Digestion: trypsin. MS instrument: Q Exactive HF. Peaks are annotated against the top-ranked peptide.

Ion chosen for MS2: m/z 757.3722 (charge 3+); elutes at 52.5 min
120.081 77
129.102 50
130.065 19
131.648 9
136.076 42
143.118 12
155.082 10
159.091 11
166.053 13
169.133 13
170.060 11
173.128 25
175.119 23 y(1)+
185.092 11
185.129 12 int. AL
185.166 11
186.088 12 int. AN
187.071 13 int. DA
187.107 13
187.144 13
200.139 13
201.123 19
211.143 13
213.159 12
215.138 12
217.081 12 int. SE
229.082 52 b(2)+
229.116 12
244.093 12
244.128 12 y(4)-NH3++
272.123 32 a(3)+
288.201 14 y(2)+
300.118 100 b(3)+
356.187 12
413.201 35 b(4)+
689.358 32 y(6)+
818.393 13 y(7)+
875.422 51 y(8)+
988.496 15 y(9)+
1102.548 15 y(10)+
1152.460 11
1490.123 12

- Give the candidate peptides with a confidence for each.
  (ac)-ADALANQLNNTNLGEANSELR (high)